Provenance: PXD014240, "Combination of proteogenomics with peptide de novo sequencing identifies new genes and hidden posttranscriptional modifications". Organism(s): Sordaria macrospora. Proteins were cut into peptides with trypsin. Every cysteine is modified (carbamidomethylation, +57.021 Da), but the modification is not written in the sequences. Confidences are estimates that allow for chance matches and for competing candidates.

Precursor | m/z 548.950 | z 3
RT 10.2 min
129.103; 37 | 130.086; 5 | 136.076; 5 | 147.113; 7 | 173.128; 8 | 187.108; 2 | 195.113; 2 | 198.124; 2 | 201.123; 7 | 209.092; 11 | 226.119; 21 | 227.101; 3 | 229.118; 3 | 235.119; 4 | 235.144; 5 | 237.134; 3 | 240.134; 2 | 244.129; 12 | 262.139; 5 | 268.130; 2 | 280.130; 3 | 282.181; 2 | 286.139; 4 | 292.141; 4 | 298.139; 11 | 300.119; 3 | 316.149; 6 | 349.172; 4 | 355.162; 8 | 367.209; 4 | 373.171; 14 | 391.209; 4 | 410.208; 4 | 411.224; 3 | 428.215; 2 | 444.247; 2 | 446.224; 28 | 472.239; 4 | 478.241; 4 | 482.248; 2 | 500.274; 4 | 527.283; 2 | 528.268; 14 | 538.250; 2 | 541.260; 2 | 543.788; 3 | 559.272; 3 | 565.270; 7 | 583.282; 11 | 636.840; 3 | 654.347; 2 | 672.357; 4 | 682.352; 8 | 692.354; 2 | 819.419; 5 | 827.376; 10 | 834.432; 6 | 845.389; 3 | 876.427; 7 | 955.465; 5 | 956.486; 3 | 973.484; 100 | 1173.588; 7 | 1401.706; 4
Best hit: DKEVSIPGHVHPSDK
P(correct): 0.99
Competing matches: none in contention
Bonds covered: 13 of 14 | Protein match: lytic cellulose monooxygenase (C4-dehydrogenating) (SMACR_01808, A0A8S9A2X0) | Precursor neutral mass: 1643.828 Da | Residues the ladder does not order: D1-K2
Interpreted peaks: 129.103: y(1)-H2O+; 130.086: y(1)-NH3+; 147.113: y(1)+; 173.128: internal SI-CO; 187.108: internal VS; 201.123: internal SI; 226.119: b(2)-H2O+; 227.101: b(2)-NH3+; 229.118: internal EV; 235.119: internal HP; 237.134: internal HV; 244.129: b(2)+; 262.139: y(2)+; 292.141: internal PGH; 298.139: internal EVS-H2O; 300.119: internal PSD; 316.149: internal EVS; 349.172: y(3)+; 355.162: b(3)-H2O+; 373.171: b(3)+; 391.209: internal PGHV; 410.208: y(7)++; 428.215: y(4)-H2O+; 444.247: a(4)+; 446.224: y(4)+; 472.239: b(4)+; 478.241: y(9)-H2O++; 482.248: b(9)++; 528.268: internal PGHVH; 541.260: b(5)-H2O+; 543.788: y(10)++; 559.272: b(5)+; 565.270: y(5)-H2O+; 583.282: y(5)+; 636.840: y(12)++; 654.347: b(6)-H2O+; 672.357: b(6)+; 682.352: y(6)+; 692.354: b(13)++; 876.427: y(8)+; 955.465: y(9)-H2O+; 973.484: y(9)+; 1401.706: y(13)+